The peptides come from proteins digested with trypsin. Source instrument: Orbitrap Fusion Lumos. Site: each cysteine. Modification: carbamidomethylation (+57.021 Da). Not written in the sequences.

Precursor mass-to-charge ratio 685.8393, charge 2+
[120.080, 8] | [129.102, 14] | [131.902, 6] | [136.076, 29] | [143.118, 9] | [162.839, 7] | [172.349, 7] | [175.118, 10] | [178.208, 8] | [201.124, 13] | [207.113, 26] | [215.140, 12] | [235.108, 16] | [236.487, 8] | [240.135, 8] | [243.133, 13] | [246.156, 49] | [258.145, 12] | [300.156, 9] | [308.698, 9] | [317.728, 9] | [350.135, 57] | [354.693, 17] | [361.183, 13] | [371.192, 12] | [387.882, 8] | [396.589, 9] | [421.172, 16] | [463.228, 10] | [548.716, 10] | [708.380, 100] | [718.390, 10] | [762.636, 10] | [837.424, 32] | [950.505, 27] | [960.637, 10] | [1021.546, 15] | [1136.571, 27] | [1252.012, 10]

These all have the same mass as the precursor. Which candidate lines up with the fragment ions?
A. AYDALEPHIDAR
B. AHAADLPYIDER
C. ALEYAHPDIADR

A.

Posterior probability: 99%
Annotated peaks:
m/z 136.08: imm. Y
m/z 175.12: y1
m/z 207.11: a2
m/z 215.14: internal-LE-CO
m/z 235.11: b2
m/z 243.13: internal-LE
m/z 246.16: y2
m/z 300.16: internal-DAL
m/z 350.14: b3
m/z 354.69: y6++
m/z 361.18: y3
m/z 421.17: b4
m/z 463.23: internal-PHID
m/z 708.38: y6
m/z 837.42: y7
m/z 950.51: y8
m/z 1021.55: y9
m/z 1136.57: y10